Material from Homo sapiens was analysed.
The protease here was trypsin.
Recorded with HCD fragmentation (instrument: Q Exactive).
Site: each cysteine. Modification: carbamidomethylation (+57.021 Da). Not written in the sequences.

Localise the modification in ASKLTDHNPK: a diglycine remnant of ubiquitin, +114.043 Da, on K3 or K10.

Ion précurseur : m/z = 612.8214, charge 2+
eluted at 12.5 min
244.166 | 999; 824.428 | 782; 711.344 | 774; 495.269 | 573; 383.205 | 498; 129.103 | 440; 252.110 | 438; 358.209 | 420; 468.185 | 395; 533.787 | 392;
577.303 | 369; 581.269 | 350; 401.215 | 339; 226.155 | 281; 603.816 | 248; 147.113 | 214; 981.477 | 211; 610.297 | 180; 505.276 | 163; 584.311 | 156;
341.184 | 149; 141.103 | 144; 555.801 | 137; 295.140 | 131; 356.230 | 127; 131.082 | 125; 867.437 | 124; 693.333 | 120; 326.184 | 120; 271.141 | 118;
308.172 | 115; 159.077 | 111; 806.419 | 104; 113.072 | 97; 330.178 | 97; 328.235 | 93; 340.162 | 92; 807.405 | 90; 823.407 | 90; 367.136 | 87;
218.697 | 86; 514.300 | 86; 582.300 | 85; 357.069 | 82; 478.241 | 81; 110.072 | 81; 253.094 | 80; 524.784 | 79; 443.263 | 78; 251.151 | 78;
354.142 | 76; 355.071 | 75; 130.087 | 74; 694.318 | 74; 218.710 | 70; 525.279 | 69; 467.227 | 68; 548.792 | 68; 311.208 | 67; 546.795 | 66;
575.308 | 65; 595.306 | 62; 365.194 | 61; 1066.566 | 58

The modified site is K3, giving ASK[+114.0429]LTDHNPK. Localization to K3 is in line with y2 at 244.166, y6 at 711.344 and y7 at 824.428; localization to K10 is not.

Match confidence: very strong
Interpreted peaks:
147.113	y1
244.166	y2
358.209	y3
495.269	y4
610.297	y5
711.344	y6
824.428	y7
1066.566	y8
533.787	y8++
577.303	y9++
159.077	b2
401.215	b3
514.300	b4
867.437	b7
981.477	b8
129.103	y1-H2O
130.087	y1-NH3
226.155	y2-H2O
341.184	y3-NH3
478.241	y4-NH3
693.333	y6-H2O
694.318	y6-NH3
806.419	y7-H2O
807.405	y7-NH3
524.784	y8-H2O++
525.279	y8-NH3++
383.205	b3-H2O
131.082	a2
603.816	precursor-H2O++
252.110	int. HN
253.094	int. DH
328.235	int. K[+114.0429]L-CO
330.178	int. SK[+114.0429]
354.142	int. TDH
356.230	int. K[+114.0429]L
367.136	int. DHN
443.263	int. SK[+114.0429]L
467.227	int. LTDH
468.185	int. TDHN
110.072	immonium H